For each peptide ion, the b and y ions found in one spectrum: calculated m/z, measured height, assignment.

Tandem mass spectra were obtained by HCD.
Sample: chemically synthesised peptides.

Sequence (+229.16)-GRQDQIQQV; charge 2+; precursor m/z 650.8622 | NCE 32
118.09: 20 = y1+
246.14: 160 = y2+
343.69: 569 = b4++
374.20: 90 = y3+
407.72: 200 = b5++
443.29: 40 = b2+
464.26: 150 = b6++
487.29: 20 = y4+
528.29: 759 = b7++
592.32: 999 = b8++
615.35: 80 = y5+
686.38: 490 = b4+
814.44: 100 = b5+
927.52: 110 = b6+
1055.58: 200 = b7+

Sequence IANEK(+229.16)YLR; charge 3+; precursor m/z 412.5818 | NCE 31
175.12: 220 = y1+
185.13: 60 = b2+
288.20: 40 = y2+
393.24: 70 = b5++
404.77: 100 = y4++
451.27: 40 = y3+
469.29: 90 = y5++
474.77: 10 = b6++
526.31: 689 = y6++
561.83: 999 = y7++
948.54: 30 = b6+

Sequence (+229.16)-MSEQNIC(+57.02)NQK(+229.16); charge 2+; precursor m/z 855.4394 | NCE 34
361.21: 679 = b1+
376.28: 759 = y1+
448.24: 450 = b2+
504.33: 559 = y2+
577.29: 599 = b3+
618.38: 549 = y3+
705.34: 460 = b4+
778.41: 959 = y4+
819.39: 999 = b5+
891.49: 310 = y5+
932.47: 629 = b6+
1005.53: 430 = y6+
1092.50: 270 = b7+
1133.59: 210 = y7+
1206.54: 310 = b8+
1262.64: 170 = y8+
1334.60: 310 = b9+
1349.67: 440 = y9+

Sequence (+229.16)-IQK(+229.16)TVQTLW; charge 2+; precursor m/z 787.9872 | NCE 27
205.10: 30 = y1+
318.18: 30 = y2+
343.25: 60 = b1+
465.31: 40 = b4++
471.31: 30 = b2+
514.85: 100 = b5++
547.29: 10 = y4+
578.88: 260 = b6++
629.40: 569 = b7++
685.94: 999 = b8++
828.57: 20 = b3+
929.62: 20 = b4+
1028.69: 60 = b5+
1104.66: 20 = y7+
1156.75: 40 = b6+
1232.72: 50 = y8+

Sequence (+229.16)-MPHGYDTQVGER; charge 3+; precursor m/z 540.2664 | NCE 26
175.12: 260 = y1+
298.16: 949 = b3++
326.68: 999 = b4++
345.18: 30 = y6++
361.18: 230 = y3+
408.21: 350 = b5++
458.26: 180 = b2+
460.25: 310 = y4+
465.72: 909 = b6++
512.74: 30 = y9++
516.24: 150 = b7++
580.27: 320 = b8++
581.27: 60 = y10++
588.31: 260 = y5+
595.32: 280 = b3+
629.81: 250 = b9++
652.34: 80 = b4+
658.32: 80 = b10++
689.36: 519 = y6+
722.84: 120 = b11++
804.38: 699 = y7+
930.43: 30 = b6+
967.45: 310 = y8+
1024.47: 799 = y9+

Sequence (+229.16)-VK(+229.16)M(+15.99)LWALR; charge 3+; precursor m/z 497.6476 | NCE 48
175.12: 999 = y1+
288.20: 70 = y2+
329.24: 220 = b1+
343.75: 260 = b2++
359.24: 100 = y3+
417.27: 90 = b3++
473.81: 50 = b4++
545.32: 120 = y4+
602.37: 20 = b6++
658.40: 100 = y5+
686.50: 20 = b2+

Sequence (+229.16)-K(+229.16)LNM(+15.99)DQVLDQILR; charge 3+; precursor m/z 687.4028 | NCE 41
175.12: 649 = y1+
288.20: 91 = y2+
294.22: 246 = b1++
350.76: 169 = b2++
401.29: 65 = y3+
407.78: 441 = b3++
481.30: 39 = b4++
529.35: 999 = y4+
538.81: 195 = b5++
587.43: 117 = b1+
602.84: 234 = b6++
644.37: 208 = y5+
652.38: 156 = b7++
700.51: 26 = b2+
708.92: 26 = b8++
757.46: 337 = y6+
766.43: 104 = b9++
814.56: 52 = b3+
830.46: 26 = b10++
856.53: 246 = y7+
984.58: 363 = y8+
1099.61: 169 = y9+

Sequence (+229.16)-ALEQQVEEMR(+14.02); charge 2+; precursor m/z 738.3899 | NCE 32
189.13: 669 = y1+
301.21: 549 = b1+
320.18: 999 = y2+
414.29: 330 = b2+
449.22: 230 = y3+
543.33: 460 = b3+
578.26: 70 = y4+
671.39: 220 = b4+
677.33: 90 = y5+
799.45: 400 = b5+
805.39: 80 = y6+
898.52: 210 = b6+
933.45: 210 = y7+
1027.56: 230 = b7+
1062.49: 190 = y8+
1156.60: 549 = b8+
1175.57: 260 = y9+
1287.65: 110 = b9+

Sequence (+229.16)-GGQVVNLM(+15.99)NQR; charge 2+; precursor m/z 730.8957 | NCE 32
175.12: 679 = y1+
287.19: 240 = b1+
303.18: 180 = y2+
344.21: 190 = b2+
417.22: 180 = y3+
472.27: 619 = b3+
564.26: 80 = y4+
571.34: 919 = b4+
670.41: 999 = b5+
784.45: 919 = b6+
791.38: 230 = y6+
890.45: 190 = y7+
897.54: 689 = b7+
989.52: 150 = y8+
1044.57: 200 = b8+
1117.58: 40 = y9+
1158.61: 120 = b9+
1174.60: 60 = y10+
1286.67: 150 = b10+

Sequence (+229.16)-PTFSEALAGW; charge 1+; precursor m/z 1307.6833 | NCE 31
428.27: 130 = b2+
575.34: 190 = b3+
662.37: 200 = b4+
791.41: 659 = b5+
862.45: 999 = b6+
975.53: 919 = b7+
1046.57: 619 = b8+
1103.59: 260 = b9+

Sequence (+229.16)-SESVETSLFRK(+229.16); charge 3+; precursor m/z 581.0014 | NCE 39
266.69: 40 = y2++
317.20: 230 = b1+
340.23: 90 = y3++
376.28: 999 = y1+
396.77: 60 = y4++
440.28: 110 = y5++
446.24: 380 = b2+
490.81: 969 = y6++
532.38: 30 = y2+
533.28: 629 = b3+
555.33: 90 = y7++
604.86: 90 = y8++
632.35: 599 = b4+
648.38: 300 = y9++
679.45: 60 = y3+
683.36: 160 = b10++
712.90: 160 = y10++
761.39: 549 = b5+
862.44: 70 = b6+
879.56: 40 = y5+
949.47: 180 = b7+
980.61: 60 = y6+
1062.55: 60 = b8+
1109.65: 90 = y7+
1209.62: 20 = b9+
1295.75: 20 = y9+

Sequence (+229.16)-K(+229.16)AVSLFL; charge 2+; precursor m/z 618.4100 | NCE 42
132.10: 20 = y1+
279.17: 100 = y2+
422.79: 999 = b4++
479.33: 270 = b5++
552.86: 60 = b6++
587.43: 70 = b1+
658.47: 70 = b2+
757.53: 60 = b3+
844.57: 100 = b4+
957.65: 20 = b5+

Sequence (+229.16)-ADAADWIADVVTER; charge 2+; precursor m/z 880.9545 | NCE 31
175.12: 350 = y1+
301.21: 210 = b1+
304.16: 50 = y2+
405.21: 60 = y3+
416.23: 729 = b2+
487.27: 240 = b3+
504.28: 50 = y4+
558.31: 180 = b4+
603.35: 879 = y5+
673.34: 999 = b5+
718.37: 50 = y6+
789.41: 130 = y7+
859.41: 390 = b6+
902.49: 100 = y8+
972.50: 130 = b7+
1043.54: 50 = b8+
1088.57: 420 = y9+
1158.56: 290 = b9+
1203.60: 70 = y10+
1257.63: 50 = b10+
1274.64: 40 = y11+
1345.67: 150 = y12+
1356.70: 30 = b11+
1460.70: 40 = y13+